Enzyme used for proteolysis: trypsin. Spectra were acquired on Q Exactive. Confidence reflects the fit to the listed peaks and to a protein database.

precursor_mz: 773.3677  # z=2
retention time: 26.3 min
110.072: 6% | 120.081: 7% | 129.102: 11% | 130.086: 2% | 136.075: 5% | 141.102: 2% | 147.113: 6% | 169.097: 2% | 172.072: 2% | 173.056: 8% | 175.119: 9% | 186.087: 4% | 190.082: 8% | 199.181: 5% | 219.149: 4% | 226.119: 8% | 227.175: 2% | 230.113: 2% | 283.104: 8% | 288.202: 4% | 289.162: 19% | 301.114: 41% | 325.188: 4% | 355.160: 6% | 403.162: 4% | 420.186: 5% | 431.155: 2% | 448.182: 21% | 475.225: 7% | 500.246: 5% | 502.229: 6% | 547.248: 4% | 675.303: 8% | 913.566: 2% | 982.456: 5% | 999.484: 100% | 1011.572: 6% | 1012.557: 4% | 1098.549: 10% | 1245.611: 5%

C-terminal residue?
R, that is, arginine.

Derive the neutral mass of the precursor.
1544.721 Da, where the mass equals 2 times (m/z − 1.00728).

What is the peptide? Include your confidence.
{"DGQFVPQVAEADNR": 0.99}

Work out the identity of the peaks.
175.119 (y1); 289.162 (y2); 475.225 (y4); 675.303 (y6); 999.484 (y9); 500.246 (y9++); 1098.549 (y10); 1245.611 (y11); 173.056 (b2); 301.114 (b3); 448.182 (b4); 547.248 (b5); 982.456 (y9-NH3); 283.104 (b3-H2O); 431.155 (b4-NH3); 420.186 (a4); 186.087 (internal-GQ); 226.119 (internal-PQ); 325.188 (internal-VPQ); 120.081 (immonium F)